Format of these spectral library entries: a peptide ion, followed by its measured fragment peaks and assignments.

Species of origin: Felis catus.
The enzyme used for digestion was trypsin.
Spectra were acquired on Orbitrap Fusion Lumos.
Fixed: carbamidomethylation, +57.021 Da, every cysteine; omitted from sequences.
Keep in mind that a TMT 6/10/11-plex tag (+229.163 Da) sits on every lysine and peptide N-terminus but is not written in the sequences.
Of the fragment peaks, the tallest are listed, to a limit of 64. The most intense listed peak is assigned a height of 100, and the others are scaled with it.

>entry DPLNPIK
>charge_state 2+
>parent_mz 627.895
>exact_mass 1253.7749
m/z, Intensity %, ion
110.07, 2, 
113.19, 1, 
120.72, 1, 
175.16, 2, 
176.16, 3, 
183.15, 5, PL-CO internal
187.23, 2, 
188.16, 3, 
188.30, 2, 
191.77, 2, 
211.14, 6, PL internal
229.17, 2, 
230.17, 39, tag ion
239.76, 2, 
248.18, 4, 
255.48, 1, 
261.91, 2, 
273.21, 17, 
293.71, 2, 
308.16, 2, 
325.19, 8, PLN internal
330.27, 2, 
337.58, 2, 
345.20, 100, b1+
376.27, 38, y1+
422.24, 3, PLNP internal
442.25, 7, b2+
455.80, 3, y6++
489.36, 6, y2+
527.34, 11, a3+
544.25, 2, 
555.33, 17, b3+
568.40, 3, y3-H2O+
586.41, 85, y3+
595.86, 3, 
596.36, 6, 
604.89, 2, 
618.89, 10, prec-H2O++
619.38, 15, prec-NH3++
624.35, 3, 
641.38, 11, a4+
652.34, 3, b4-NH3+
669.38, 48, b4+
669.48, 2, 
681.43, 3, 
683.43, 6, y4-NH3+
700.45, 33, y4+
753.46, 4, 
755.48, 3, 
766.43, 8, b5+
813.54, 5, y5+
819.73, 2, 
824.50, 2, 
879.51, 11, b6+
893.56, 3, y6-NH3+
897.52, 3, 
910.59, 85, y6+
1008.59, 2, 
1025.62, 10, 
1079.63, 2, 
1080.63, 5, 
1082.64, 4, 
1096.65, 14, 
1097.65, 32, 
Chance of being right: 0.99